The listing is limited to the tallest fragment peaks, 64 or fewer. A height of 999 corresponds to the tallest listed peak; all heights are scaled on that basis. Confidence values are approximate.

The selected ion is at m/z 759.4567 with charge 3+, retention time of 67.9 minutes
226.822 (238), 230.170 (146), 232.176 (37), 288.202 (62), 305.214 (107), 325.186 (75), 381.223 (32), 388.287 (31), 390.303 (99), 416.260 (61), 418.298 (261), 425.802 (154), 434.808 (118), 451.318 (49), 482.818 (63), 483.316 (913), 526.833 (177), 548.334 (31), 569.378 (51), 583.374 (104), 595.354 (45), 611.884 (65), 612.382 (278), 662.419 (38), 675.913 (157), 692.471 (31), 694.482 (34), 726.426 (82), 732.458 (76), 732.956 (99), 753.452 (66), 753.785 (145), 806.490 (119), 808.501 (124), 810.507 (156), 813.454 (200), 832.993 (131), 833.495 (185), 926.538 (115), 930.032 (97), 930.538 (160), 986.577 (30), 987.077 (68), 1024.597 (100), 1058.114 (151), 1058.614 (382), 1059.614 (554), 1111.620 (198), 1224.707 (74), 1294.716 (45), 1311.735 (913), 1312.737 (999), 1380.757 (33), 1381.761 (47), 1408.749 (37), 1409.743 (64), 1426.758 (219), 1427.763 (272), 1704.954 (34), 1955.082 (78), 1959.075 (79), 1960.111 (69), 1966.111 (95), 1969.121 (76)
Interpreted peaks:
288.202 → y2 +IR
416.260 → y3 +Q
612.382 → y5 +PV
726.426 → y6 +N
813.454 → y7 +S
926.538 → y8 +L
1111.620 → y10 +GQ
1224.707 → y11 +I
1311.735 → y12 +S
1426.758 → y13 +N[Deamidated]
930.032 → y14^2+ +K[TMTpro]
418.298 → b1 +[TMTpro]-I
425.802 → b2^2+ +K[TMTpro]
483.316 → b3^2+ +N[Deamidated]
526.833 → b4^2+ +S
583.374 → b5^2+ +I
611.884 → b6^2+ +G
675.913 → b7^2+ +Q
732.458 → b8^2+ +L
832.993 → b10^2+ +SN
595.354 → y5-NH3
1294.716 → y12-NH3
1408.749 → y13-H2O
1409.743 → y13-NH3
986.577 → b13-NH3^2+
390.303 → a1
753.452 → parent-H2O^3+
753.785 → parent-NH3^3+
325.186 → int PVQ
548.334 → int K[TMTpro]N[Deamidated]
305.214 → tag ion
732.956 → b8^2+ isotope
833.495 → b10^2+ isotope
930.538 → y14^2+ isotope
987.077 → b13-NH3^2+ isotope
1312.737 → y12 isotope
1427.763 → y13 isotope
Top hit: [TMTpro]-IK[TMTpro]N[Deamidated]SIGQLSNPVQIR (99%)
Formula: C88[13C]14H176N24[15N]4O29; Theoretical neutral mass: 2275.3509 Da; Explained intensity: 70%; Protein: Large ribosomal subunit protein uL29 (rpmC, Q6MJ22); Species: Bdellovibrio bacteriovorus; Observed mass: 2275.348 Da; Residues the ladder does not order: P11-V12, I14-R15

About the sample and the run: Digestion: trypsin. Measured on Orbitrap Fusion Lumos.